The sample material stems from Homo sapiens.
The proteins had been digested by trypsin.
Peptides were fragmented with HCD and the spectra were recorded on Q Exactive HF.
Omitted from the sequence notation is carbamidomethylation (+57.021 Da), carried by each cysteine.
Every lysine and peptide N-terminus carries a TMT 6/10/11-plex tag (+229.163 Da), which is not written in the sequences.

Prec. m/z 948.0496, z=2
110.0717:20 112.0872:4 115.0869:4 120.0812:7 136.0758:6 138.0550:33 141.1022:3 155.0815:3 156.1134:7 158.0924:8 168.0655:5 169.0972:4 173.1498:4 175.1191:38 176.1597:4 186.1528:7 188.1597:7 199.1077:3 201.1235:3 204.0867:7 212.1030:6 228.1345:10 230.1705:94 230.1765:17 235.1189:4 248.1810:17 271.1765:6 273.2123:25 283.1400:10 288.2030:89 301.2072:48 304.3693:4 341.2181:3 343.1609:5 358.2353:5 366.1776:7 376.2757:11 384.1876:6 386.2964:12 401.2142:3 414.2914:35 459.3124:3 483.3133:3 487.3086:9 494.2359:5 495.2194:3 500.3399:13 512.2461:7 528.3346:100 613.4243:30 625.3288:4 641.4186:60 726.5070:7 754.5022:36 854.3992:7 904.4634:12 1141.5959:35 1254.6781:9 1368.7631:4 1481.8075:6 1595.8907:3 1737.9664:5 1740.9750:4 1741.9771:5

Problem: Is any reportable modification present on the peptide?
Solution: The answer is no.

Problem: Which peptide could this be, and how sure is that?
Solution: ALNLLPANTQINDIR
Reliability: 0.99

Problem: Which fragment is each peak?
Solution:
112.0872  imm(R-NH3)
141.1022  PA-CO internal
158.0924  y1-NH3
169.0972  PA internal
175.1191  y1
228.1345  LN internal
230.1705  tag ion
271.1765  y2-NH3
273.2123  a1
283.1400  PAN internal
288.2030  y2
301.2072  b1
341.2181  LNL internal
343.1609  IND internal
384.1876  PANT internal
386.2964  a2
414.2914  b2
500.3399  a3
512.2461  PANTQ internal
528.3346  b3
613.4243  a4
625.3288  PANTQI internal
641.4186  b4
726.5070  a5
754.5022  b5
1141.5959  y10
1254.6781  y11
1481.8075  y13

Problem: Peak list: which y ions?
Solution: y1, y2, y10, y11 and y13.